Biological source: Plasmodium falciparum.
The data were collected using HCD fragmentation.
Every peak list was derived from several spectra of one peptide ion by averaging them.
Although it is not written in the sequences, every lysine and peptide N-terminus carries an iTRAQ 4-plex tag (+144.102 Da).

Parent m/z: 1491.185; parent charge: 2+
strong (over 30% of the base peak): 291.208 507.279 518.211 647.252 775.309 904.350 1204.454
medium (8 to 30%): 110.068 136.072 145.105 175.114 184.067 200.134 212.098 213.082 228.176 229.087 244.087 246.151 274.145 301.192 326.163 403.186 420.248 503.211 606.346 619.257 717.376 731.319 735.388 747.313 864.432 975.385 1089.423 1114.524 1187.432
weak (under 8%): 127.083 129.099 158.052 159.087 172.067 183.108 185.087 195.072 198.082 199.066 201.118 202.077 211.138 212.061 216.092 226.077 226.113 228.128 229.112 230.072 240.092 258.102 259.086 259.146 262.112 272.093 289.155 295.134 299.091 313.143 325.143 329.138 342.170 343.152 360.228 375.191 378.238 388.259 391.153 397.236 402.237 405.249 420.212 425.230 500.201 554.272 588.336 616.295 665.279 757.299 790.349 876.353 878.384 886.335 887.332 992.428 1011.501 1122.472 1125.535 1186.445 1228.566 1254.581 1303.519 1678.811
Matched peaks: y2 420.25, y3 507.28, y4 606.35, y5 735.39, y6 864.43, y7 1011.50, y8 1125.54, y9 1254.58, y13 1678.81, b1 274.15, b2 403.19, b3 518.21, b4 647.25, b5 775.31, b6 904.35, b7 975.39, b8 1089.42, b9 1204.45, b10 1303.52, y2-H2O 402.24, y4-H2O 588.34, y5-H2O 717.38, b3-H2O 500.20, b5-H2O 757.30, b6-H2O 886.34, b6-NH3 887.33, b9-H2O 1186.45, b9-NH3 1187.43, a1 246.15, a2 375.19, a4 619.26, a5 747.31, a6 876.35, internal PD-CO 185.09, internal DL-CO 201.12, internal ND-CO 202.08, internal PD 213.08, internal EN-CO 216.09, internal EN-H2O 226.08, internal DL 229.11, internal ND 230.07, internal EQ-H2O 240.09, internal EN 244.09, internal EQ 258.10, internal EE 259.09, internal NF 262.11, internal VEN-H2O 325.14, internal PDL 326.16, internal QEA 329.14, internal VEN 343.15, internal SK 360.23, internal ENF 391.15, internal VPDL 425.23, internal PDLVE 554.27, tag ion 145.11
Likeliest peptide: EEDEQEANDVPDLVENFEEVSKE
How sure: very high
Mods: only the fixed ones
Calculated mass: 2980.3553 Da
Stretches of unproven order: P11-V14, K22-E23